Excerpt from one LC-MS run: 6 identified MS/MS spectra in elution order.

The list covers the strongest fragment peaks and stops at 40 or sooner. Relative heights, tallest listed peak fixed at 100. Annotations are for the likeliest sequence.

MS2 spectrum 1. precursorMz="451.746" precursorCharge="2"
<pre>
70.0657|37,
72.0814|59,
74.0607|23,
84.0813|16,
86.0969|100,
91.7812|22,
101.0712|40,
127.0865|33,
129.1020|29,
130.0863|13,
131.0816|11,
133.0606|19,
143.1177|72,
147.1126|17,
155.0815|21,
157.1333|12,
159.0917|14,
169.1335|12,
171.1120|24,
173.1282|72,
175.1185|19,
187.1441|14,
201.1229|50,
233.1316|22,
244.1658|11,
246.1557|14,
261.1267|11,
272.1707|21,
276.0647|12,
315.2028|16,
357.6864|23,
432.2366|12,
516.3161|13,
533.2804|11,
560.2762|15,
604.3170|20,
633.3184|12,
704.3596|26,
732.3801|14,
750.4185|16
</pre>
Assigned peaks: 175.12 is y1 +R, 246.16 is y2 +A, 432.24 is y3 +W, 533.28 is y4 +T, 604.32 is y5 +A, 732.38 is y6 +Q, 171.11 is b2 +AV, 357.69 is y6-H2O++, 143.12 is a2, 72.08 is Imm-V, 74.06 is Imm-T, 101.07 is Imm-Q, 159.09 is Imm-W
Peptide matches: {"AVQATWAR": "secure"}
Modified residues: none | Elemental formula: C40H63N13O11 | Monoisotopic mass: 901.4770 Da | Share of listed intensity explained: 35% | Observed mass: 901.477 Da

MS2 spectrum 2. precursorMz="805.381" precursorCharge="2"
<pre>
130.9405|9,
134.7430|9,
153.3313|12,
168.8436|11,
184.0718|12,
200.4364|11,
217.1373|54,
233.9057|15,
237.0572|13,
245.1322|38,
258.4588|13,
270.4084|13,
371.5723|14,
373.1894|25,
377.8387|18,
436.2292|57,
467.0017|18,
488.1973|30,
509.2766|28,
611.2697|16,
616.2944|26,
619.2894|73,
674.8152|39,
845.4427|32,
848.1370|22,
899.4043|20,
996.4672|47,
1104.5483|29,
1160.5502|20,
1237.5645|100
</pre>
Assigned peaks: 488.20 is y4, 616.29 is y5 +K, 899.40 is y8 +PAD, 996.47 is y9 +P, 1237.56 is y12 +PSG, 619.29 is y12++, 245.13 is b2 +ML, 373.19 is b3 +Q, 674.82 is y13-NH3++, 1104.55 is b11-H2O, 217.14 is a2
Peptide matches: {"MLQPSGPPADKPEEN": "probable"}
Modified residues: none | Elemental formula: C68H108N18O25S | Monoisotopic mass: 1608.7454 Da | Share of listed intensity explained: 59% | Observed mass: 1608.747 Da

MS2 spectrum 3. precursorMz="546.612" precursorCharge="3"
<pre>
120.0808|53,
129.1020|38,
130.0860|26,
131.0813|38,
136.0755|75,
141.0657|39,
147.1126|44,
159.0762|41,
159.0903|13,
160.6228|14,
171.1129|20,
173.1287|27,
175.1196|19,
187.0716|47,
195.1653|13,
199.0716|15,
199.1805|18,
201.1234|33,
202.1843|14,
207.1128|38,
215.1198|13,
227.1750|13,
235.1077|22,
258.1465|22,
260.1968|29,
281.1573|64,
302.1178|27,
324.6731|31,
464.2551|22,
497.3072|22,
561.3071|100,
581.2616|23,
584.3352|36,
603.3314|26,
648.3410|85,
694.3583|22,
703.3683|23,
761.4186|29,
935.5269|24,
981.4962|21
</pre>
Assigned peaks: 147.11 is y1 +K, 260.20 is y2 +I, 464.26 is y4 +GM(+15.99), 561.31 is y5 +P, 281.16 is y5++, 648.34 is y6 +S, 324.67 is y6++, 761.42 is y7 +I, 201.12 is b2 +VT, 129.10 is y1-H2O, 130.09 is y1-NH3, 497.31 is y5-CH4SO, 173.13 is a2, 131.08 is internal TG-CO, 141.07 is internal TG-H2O, 159.08 is internal TG, 187.07 is internal GE, 302.12 is internal PGM(+15.99), 120.08 is Imm-F
Peptide matches: {"VTNGAFTGEISPGM(+15.99)IK": "probable"}
Modified residues: oxidation on M14 | Elemental formula: C71H116N18O24S | Monoisotopic mass: 1636.8131 Da | Share of listed intensity explained: 62% | Observed mass: 1636.814 Da

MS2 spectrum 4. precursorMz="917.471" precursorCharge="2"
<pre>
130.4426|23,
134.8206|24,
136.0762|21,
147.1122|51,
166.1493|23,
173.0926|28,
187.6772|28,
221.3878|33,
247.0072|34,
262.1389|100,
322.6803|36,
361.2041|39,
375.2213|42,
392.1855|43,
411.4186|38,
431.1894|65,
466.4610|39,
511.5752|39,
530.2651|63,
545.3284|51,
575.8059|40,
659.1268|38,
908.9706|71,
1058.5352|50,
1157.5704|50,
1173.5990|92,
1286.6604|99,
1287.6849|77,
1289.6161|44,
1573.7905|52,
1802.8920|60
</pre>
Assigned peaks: 147.11 is y1 +K, 262.14 is y2 +D, 375.22 is y3 +I, 545.33 is y5 +GI, 1173.60 is y10, 1286.66 is y11 +I, 1289.62 is b11, 431.19 is b4-H2O, 530.27 is b5-H2O, 1157.57 is b10-NH3, 173.09 is a2, 908.97 is precursor-NH3++
Peptide matches: {"EAFTVIDQNRDGIIDK": "probable"}
Modified residues: none | Elemental formula: C79H128N22O28 | Monoisotopic mass: 1832.9268 Da | Share of listed intensity explained: 51% | Observed mass: 1832.927 Da

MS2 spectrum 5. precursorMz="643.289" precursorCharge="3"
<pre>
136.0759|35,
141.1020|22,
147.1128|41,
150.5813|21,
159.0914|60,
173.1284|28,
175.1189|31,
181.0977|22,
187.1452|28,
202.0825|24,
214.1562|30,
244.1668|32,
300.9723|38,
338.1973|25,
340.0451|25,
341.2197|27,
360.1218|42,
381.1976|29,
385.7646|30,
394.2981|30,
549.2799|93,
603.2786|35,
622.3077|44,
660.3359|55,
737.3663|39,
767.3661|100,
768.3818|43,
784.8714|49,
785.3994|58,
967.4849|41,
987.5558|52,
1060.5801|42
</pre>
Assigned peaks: 175.12 is y1 +R, 549.28 is y5, 785.40 is y7 +HV, 784.87 is y13++, 360.12 is b3 +M(+15.99)PD, 768.38 is y7-NH3, 181.10 is b2-CH4SO, 136.08 is Imm-Y, 159.09 is Imm-W
Peptide matches: {"M(+15.99)PDPAWDWQHVGPGYR": "probable"}
Modified residues: oxidation on M1 | Elemental formula: C88H118N24O24S | Monoisotopic mass: 1926.8472 Da | Share of listed intensity explained: 34% | Observed mass: 1926.845 Da

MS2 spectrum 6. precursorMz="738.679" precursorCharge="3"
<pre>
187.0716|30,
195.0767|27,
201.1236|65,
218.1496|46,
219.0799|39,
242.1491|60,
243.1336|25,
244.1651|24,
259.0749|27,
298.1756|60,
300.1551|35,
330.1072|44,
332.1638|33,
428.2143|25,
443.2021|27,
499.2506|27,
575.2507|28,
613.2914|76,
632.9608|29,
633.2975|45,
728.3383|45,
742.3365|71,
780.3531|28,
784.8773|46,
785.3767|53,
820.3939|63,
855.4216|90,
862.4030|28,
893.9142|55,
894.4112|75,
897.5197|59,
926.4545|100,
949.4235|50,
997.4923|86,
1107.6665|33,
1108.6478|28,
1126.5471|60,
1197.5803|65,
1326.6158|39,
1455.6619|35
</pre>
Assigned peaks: 218.15 is y2 +AK, 613.29 is y5 +HEE, 742.34 is y6 +E, 855.42 is y7 +L, 926.45 is y8 +A, 997.49 is y9 +A, 499.25 is y9++, 1126.55 is y10 +E, 1197.58 is y11 +A, 1326.62 is y12 +E, 1455.66 is y13 +E, 728.34 is y13++, 784.88 is y14++ +L, 820.39 is y15++ +A, 893.91 is y16++ +M(+15.99), 187.07 is b2 +AD, 300.16 is b3 +I, 428.21 is b4 +Q, 575.25 is b5 +M(+15.99), 201.12 is y2-NH3, 949.42 is y17-NH3++, 219.08 is internal M(+15.99)A, 242.15 is internal IQ, 243.13 is internal LE, 332.16 is internal M(+15.99)AL, 785.38 is y14++ 13C, 894.41 is y16++ 13C
Peptide matches: {"ADIQM(+15.99)ALEEAEAALEHEEAK": "secure"}
Modified residues: oxidation on M5 | Elemental formula: C92H148N24O37S | Monoisotopic mass: 2213.0158 Da | Share of listed intensity explained: 76% | Observed mass: 2213.015 Da

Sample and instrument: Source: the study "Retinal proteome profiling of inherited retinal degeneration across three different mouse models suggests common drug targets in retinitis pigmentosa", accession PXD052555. The sample comes from Mus musculus. The sample: material: retina; genotype: Pde6b rd10 homozygous; health: retinitis pigmentosa model; time: postnatal day 38; setting: dark rearing to postnatal day 28, then cyclic light rearing for 9 days; sex: female. The protein sample was treated with trypsin for digestion. The instrument in this experiment was Q Exactive; ions were fragmented by HCD.